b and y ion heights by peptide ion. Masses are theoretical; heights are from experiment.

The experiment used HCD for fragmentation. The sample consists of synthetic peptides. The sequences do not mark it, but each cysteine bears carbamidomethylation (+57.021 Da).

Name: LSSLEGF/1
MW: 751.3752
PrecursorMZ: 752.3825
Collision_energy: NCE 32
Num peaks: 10
166.086 56 y1
201.123 100 b2
223.108 24 y2
288.155 62 b3
352.150 29 y3
401.239 18 b4
465.234 11 y4
530.282 13 b5
587.304 9 b6
639.298 9 y6

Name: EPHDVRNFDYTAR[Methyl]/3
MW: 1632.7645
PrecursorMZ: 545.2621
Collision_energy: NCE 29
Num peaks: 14
189.135 10 y1
227.103 8 b2
260.172 4 y2
361.219 10 y3
524.283 36 y4
528.765 22 y8(2+)
578.299 100 y9(2+)
635.812 76 y10(2+)
639.310 18 y5
704.342 60 y11(2+)
734.358 10 b6
752.868 4 y12(2+)
786.378 4 y6
900.421 4 y7

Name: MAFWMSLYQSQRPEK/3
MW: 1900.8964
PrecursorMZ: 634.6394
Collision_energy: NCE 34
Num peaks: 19
147.113 100 y1
203.085 89 b2
350.153 30 b3
373.208 25 y3
518.265 42 y8(2+)
529.309 16 y4
574.807 12 y9(2+)
618.323 65 y10(2+)
657.368 12 y5
683.843 68 y11(2+)
744.400 87 y6
776.882 44 y12(2+)
850.417 40 y13(2+)
872.458 66 y7
885.935 30 y14(2+)
1035.522 71 y8
1148.606 36 y9
1235.638 66 y10
1366.678 30 y11

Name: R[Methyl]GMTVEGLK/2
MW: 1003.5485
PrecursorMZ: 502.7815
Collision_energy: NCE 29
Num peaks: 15
147.113 58 y1
260.197 10 y2
280.155 2 b5(2+)
317.218 43 y3
344.676 10 b6(2+)
359.186 2 b3
373.187 10 b7(2+)
446.261 9 y4
460.234 7 b4
545.329 2 y5
559.302 28 b5
688.345 54 b6
745.366 100 b7
834.439 9 y8
858.450 80 b8

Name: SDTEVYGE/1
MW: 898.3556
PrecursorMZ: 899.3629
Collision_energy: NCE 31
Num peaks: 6
203.066 18 b2
205.082 12 y2
304.114 42 b3
368.145 18 y3
433.157 100 b4
532.225 36 b5

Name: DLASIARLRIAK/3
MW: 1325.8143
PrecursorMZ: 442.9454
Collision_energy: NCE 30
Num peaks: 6
147.113 2 y1
229.118 7 b2
470.824 2 y8(2+)
514.340 22 y9(2+)
549.859 100 y10(2+)
606.401 2 y11(2+)

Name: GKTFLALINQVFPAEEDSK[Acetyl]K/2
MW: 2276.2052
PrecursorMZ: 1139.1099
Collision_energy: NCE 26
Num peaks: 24
317.218 3 y2
404.250 16 y3
434.240 4 b4
519.277 3 y4
547.324 12 b5
618.361 23 b6
648.320 12 y5
731.445 36 b7
777.362 9 y6
844.529 41 b8
848.400 4 y7
945.452 100 y8
958.572 12 b9
1086.631 18 b10
1092.521 67 y9
1185.699 33 b11
1191.589 33 y10
1319.648 14 y11
1332.767 36 b12
1433.691 67 y12
1546.775 30 y13
1629.900 4 b15
1659.859 18 y14
1730.896 14 y15

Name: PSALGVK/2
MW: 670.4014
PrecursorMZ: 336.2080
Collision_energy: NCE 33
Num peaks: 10
147.113 64 y1
185.092 20 b2
246.181 22 y2
256.129 20 b3
303.203 60 y3
369.213 4 b4
416.287 35 y4
426.235 7 b5
487.324 25 y5
574.356 100 y6

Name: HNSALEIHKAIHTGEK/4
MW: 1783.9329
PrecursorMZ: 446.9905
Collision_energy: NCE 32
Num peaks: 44
147.113 35 y1
205.593 1 b4(2+)
217.616 2 y4(2+)
252.109 64 b2
262.135 2 b5(2+)
276.155 7 y2
286.145 17 y5(2+)
326.656 2 b6(2+)
333.177 34 y3
339.141 28 b3
340.858 30 y9(3+)
342.687 2 y6(2+)
378.206 6 y7(2+)
378.552 23 y10(3+)
410.178 77 b4
421.567 2 y11(3+)
434.225 82 y4
442.253 37 y8(2+)
451.246 26 b12(3+)
451.728 7 b8(2+)
459.261 5 y12(3+)
482.940 1 y13(3+)
484.928 3 b13(3+)
503.936 5 b14(3+)
510.783 78 y9(2+)
511.951 5 y14(3+)
515.775 12 b9(2+)
523.262 67 b5
546.950 23 b15(3+)
551.294 18 b10(2+)
567.325 21 y10(2+)
571.283 31 y5
607.836 7 b11(2+)
631.846 21 y11(2+)
652.305 100 b6
676.365 5 b12(2+)
684.367 15 y6
688.388 30 y12(2+)
723.907 10 y13(2+)
755.405 58 y7
765.389 29 b7
767.423 8 y14(2+)
883.500 35 y8
1020.559 7 y9

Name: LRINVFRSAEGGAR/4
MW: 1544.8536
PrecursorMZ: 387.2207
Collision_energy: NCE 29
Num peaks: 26
123.582 1 y2(2+)
152.092 7 y3(2+)
175.119 17 y1
180.603 6 y4(2+)
246.156 14 y2
249.163 4 b4(2+)
270.192 14 b2
303.178 21 y3
360.199 55 y4
383.277 8 b3
402.210 18 y8(2+)
434.242 3 b12(3+)
450.282 6 b7(2+)
475.744 100 y9(2+)
478.264 18 y13(3+)
489.242 5 y5
493.798 11 b8(2+)
497.319 52 b4
525.278 21 y10(2+)
529.317 31 b9(2+)
560.279 1 y6
582.299 5 y11(2+)
593.838 16 b10(2+)
596.388 6 b5
622.349 4 b11(2+)
647.311 5 y7

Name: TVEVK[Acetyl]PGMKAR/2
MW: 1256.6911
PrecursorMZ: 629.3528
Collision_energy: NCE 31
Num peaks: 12
175.119 9 y1
201.123 28 b2
330.166 23 b3
374.251 2 y3
429.234 3 b4
529.295 13 y9(2+)
562.313 2 y5
578.829 3 y10(2+)
659.366 100 y6
829.471 33 y7
928.540 19 y8
1057.582 37 y9

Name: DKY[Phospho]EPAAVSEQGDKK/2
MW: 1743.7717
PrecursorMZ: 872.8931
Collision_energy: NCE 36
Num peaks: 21
147.113 3 y1
244.129 24 b2
275.208 30 y2
447.256 13 y4
487.159 51 b3
565.296 12 y11(2+)
575.315 15 y5
616.201 41 b4
704.357 10 y6
713.254 3 b5
784.291 8 b6
791.389 55 y7
815.380 12 y14(2+)
890.458 20 y8
954.397 11 b8
961.495 30 y9
1032.532 13 y10
1129.585 100 y11
1258.627 16 y12
1470.578 3 b13
1501.657 10 y13

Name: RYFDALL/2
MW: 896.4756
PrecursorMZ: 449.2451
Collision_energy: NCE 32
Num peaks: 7
132.102 38 y1
245.186 6 y2
320.172 2 b2
467.240 3 b3
582.267 100 b4
653.304 99 b5
766.388 29 b6